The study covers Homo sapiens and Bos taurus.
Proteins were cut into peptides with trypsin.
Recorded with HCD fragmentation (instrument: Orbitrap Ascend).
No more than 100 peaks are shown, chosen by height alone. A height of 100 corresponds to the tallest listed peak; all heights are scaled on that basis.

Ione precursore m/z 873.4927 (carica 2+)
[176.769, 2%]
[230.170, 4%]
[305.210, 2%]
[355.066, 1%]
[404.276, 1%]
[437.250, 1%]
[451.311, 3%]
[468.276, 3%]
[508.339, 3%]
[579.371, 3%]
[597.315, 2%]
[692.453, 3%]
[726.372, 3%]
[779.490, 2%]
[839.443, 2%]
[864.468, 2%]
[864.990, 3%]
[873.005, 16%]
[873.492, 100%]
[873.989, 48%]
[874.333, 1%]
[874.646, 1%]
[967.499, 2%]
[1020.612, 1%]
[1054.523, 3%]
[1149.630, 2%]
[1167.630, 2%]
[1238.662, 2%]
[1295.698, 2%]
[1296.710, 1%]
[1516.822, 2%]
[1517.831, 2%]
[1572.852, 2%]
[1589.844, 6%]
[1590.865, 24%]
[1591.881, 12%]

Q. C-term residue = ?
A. K, that is, lysine.

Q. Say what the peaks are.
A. y1 451.311, y2 508.339, y3 579.371, y4 692.453, y5 779.490, y7 1020.612, b1 468.276, b2 597.315, b3 726.372, b4 839.443, b5 967.499, b6 1054.523, b7 1167.630, b8 1238.662, b9 1295.698, b7-H2O 1149.630, precursor-NH3++ 864.990, precursor++ 873.492, whole tag 305.210, precursor++ iso1 873.989, b9 iso1 1296.710

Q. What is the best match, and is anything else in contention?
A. [TMTpro]-YEELQSLAGK[TMTpro], 99%

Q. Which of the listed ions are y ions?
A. y1, y2, y3, y4, y5 and y7.